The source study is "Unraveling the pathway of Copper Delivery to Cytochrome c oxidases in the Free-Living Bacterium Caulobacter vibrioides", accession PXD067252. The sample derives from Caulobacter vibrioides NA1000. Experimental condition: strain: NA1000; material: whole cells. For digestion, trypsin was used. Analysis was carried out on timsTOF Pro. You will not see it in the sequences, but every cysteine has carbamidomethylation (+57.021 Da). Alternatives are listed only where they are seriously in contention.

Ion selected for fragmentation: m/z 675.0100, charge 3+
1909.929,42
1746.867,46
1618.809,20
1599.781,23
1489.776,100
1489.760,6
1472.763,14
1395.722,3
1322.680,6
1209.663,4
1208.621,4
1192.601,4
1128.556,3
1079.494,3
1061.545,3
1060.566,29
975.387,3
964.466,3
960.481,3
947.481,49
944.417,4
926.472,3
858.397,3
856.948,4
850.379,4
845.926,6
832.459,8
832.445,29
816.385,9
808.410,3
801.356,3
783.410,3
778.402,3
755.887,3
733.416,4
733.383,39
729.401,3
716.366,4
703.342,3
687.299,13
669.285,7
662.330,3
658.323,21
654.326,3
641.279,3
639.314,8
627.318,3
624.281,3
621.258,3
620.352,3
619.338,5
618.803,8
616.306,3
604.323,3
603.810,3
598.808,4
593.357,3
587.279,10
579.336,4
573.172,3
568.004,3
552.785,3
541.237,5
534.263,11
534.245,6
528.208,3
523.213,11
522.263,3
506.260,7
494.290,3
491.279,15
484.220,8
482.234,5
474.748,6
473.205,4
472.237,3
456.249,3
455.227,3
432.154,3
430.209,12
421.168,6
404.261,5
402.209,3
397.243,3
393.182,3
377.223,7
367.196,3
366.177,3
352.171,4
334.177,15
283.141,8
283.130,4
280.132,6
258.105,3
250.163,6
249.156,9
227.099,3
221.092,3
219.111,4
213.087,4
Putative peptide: LYGAEPANFLDVGGGASKEK
Reliability: confident, 99%
Next best: -
Modifications: none
Chemical formula: C90H139N23O30
Monoisotopic mass: 2022.0058 Da
Mass error: +1.2 ppm
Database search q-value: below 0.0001
Source protein: Succinate--CoA ligase [ADP-forming] subunit beta (sucC, B8GYZ1)
Protein positions: 288-307
Order not fixed by the main ion series: P6-N8, G15-A16, S17-K20
Annotation: 491.279 (y4), 619.338 (y6), 733.383 (y8), 367.196 (y8^2+), 832.459 (y9), 947.481 (y10), 1060.566 (y11), 604.323 (y12^2+), 1489.760 (y15), 1618.809 (y16), 1746.867 (y18), 1909.929 (y19), 334.177 (b3), 534.263 (b5), 816.385 (b8), 716.366 (y8-17), 249.156 (a2), 506.260 (a5), 283.141 (int(PAN)), 430.209 (int(PANF)), 658.323 (int(PANFLD))